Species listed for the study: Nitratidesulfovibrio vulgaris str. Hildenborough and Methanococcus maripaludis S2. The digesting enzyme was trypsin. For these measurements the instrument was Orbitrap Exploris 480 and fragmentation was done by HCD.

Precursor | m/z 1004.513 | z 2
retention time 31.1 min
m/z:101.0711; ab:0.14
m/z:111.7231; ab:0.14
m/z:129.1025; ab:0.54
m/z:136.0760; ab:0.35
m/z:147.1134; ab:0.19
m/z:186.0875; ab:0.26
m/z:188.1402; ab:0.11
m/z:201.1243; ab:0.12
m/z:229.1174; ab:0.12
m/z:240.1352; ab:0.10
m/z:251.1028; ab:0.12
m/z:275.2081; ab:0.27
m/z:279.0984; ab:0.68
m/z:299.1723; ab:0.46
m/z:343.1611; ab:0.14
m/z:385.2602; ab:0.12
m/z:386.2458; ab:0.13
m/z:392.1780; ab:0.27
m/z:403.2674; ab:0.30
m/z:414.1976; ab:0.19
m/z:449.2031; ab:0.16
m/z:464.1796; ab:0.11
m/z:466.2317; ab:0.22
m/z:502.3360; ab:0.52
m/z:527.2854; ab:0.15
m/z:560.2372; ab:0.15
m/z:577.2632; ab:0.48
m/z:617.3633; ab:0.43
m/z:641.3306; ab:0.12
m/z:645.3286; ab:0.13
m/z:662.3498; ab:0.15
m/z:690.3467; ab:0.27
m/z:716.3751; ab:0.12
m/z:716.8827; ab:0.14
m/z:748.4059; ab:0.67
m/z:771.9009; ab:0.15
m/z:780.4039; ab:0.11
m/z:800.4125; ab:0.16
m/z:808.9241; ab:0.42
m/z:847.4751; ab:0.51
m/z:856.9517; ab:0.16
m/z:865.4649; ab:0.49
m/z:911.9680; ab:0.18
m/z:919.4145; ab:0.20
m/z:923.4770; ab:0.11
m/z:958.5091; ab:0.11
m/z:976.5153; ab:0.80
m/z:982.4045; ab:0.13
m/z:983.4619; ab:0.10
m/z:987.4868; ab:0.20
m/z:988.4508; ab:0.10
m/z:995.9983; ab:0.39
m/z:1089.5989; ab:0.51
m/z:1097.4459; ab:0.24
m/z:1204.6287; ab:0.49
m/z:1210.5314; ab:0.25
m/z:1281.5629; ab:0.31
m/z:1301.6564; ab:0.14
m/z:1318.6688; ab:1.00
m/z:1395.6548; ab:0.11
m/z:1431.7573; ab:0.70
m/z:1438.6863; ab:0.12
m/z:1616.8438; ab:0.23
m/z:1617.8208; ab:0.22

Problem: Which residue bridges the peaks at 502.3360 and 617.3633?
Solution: Taking the difference yields 115.0273, in agreement with aspartate (D), residue mass 115.0269.

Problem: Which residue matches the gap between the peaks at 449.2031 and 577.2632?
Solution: A residue mass of 128.0586, that of glutamine (Q), matches the observed gap of 128.0601.

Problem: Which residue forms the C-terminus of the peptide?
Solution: K, lysine.

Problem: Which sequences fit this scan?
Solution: {"YDIGQLNDIEVMDVQKK": "very high, 99%"}

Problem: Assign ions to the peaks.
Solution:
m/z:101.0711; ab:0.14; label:imm(Q)
m/z:111.7231; ab:0.14; label:?
m/z:129.1025; ab:0.54; label:y1-H2O+
m/z:136.0760; ab:0.35; label:imm(Y)
m/z:147.1134; ab:0.19; label:y1+
m/z:186.0875; ab:0.26; label:internal GQ
m/z:188.1402; ab:0.11; label:?
m/z:201.1243; ab:0.12; label:internal DI-CO
m/z:229.1174; ab:0.12; label:internal DI
m/z:240.1352; ab:0.10; label:?
m/z:251.1028; ab:0.12; label:a2+
m/z:275.2081; ab:0.27; label:y2+
m/z:279.0984; ab:0.68; label:b2+
m/z:299.1723; ab:0.46; label:internal IGQ
m/z:343.1611; ab:0.14; label:internal LND
m/z:385.2602; ab:0.12; label:?
m/z:386.2458; ab:0.13; label:?
m/z:392.1780; ab:0.27; label:b3+
m/z:403.2674; ab:0.30; label:y3+
m/z:414.1976; ab:0.19; label:internal DIGQ
m/z:449.2031; ab:0.16; label:b4+
m/z:464.1796; ab:0.11; label:?
m/z:466.2317; ab:0.22; label:?
m/z:502.3360; ab:0.52; label:y4+
m/z:527.2854; ab:0.15; label:?
m/z:560.2372; ab:0.15; label:b5-NH3+
m/z:577.2632; ab:0.48; label:b5+
m/z:617.3633; ab:0.43; label:y5+
m/z:641.3306; ab:0.12; label:?
m/z:645.3286; ab:0.13; label:?
m/z:662.3498; ab:0.15; label:a6+
m/z:690.3467; ab:0.27; label:b6+
m/z:716.3751; ab:0.12; label:y12++
m/z:716.8827; ab:0.14; label:y12++ M+1
m/z:748.4059; ab:0.67; label:y6+
m/z:771.9009; ab:0.15; label:y13-NH3++
m/z:780.4039; ab:0.11; label:y13++
m/z:800.4125; ab:0.16; label:y14-NH3++
m/z:808.9241; ab:0.42; label:y14++
m/z:847.4751; ab:0.51; label:y7+
m/z:856.9517; ab:0.16; label:y15-NH3++
m/z:865.4649; ab:0.49; label:y15++
m/z:911.9680; ab:0.18; label:?
m/z:919.4145; ab:0.20; label:b8+
m/z:923.4770; ab:0.11; label:?
m/z:958.5091; ab:0.11; label:y8-H2O+
m/z:976.5153; ab:0.80; label:y8+
m/z:982.4045; ab:0.13; label:?
m/z:983.4619; ab:0.10; label:?
m/z:987.4868; ab:0.20; label:?
m/z:988.4508; ab:0.10; label:?
m/z:995.9983; ab:0.39; label:prec-NH3++
m/z:1089.5989; ab:0.51; label:y9+
m/z:1097.4459; ab:0.24; label:?
m/z:1204.6287; ab:0.49; label:y10+
m/z:1210.5314; ab:0.25; label:?
m/z:1281.5629; ab:0.31; label:?
m/z:1301.6564; ab:0.14; label:y11-NH3+
m/z:1318.6688; ab:1.00; label:y11+
m/z:1395.6548; ab:0.11; label:?
m/z:1431.7573; ab:0.70; label:y12+
m/z:1438.6863; ab:0.12; label:?
m/z:1616.8438; ab:0.23; label:y14+
m/z:1617.8208; ab:0.22; label:?